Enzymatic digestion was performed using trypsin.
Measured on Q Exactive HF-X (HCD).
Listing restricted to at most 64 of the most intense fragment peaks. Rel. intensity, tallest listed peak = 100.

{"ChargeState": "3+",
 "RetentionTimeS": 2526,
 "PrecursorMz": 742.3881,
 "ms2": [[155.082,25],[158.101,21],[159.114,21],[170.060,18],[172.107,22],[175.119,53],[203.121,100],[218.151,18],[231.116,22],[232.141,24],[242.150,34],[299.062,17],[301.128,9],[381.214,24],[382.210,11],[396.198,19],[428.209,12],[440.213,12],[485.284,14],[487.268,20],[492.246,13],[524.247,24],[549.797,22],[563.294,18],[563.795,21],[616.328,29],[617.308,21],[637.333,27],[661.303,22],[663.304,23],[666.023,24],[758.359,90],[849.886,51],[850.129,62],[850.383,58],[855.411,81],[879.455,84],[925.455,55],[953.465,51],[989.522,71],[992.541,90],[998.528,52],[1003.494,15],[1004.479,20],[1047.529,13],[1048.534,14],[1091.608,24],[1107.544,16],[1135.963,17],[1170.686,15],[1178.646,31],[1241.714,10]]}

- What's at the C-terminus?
  K, lysine.

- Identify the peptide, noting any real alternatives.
  MVKQETSDKSVIELQQYAK
Conf.: 99%

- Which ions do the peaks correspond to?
  203.121 (a2+); 992.541 (y8+); 879.455 (y7+); 989.522 (y17-NH3++); 925.455 (y16-NH3++); 1178.646 (y10+); 637.333 (y5+); 381.214 (y3+); 1091.608 (y9+); 231.116 (b2+); 617.308 (b11++); 487.268 (b4+); 218.151 (y2+); 1048.534 (b9+ isotope); 492.246 (y4-NH3+); 1047.529 (b9+)

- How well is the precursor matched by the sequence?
  Error +0.7 ppm vs. calculated m/z 742.3876.

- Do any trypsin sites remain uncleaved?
  Count: 2. Location: after K3 and K9.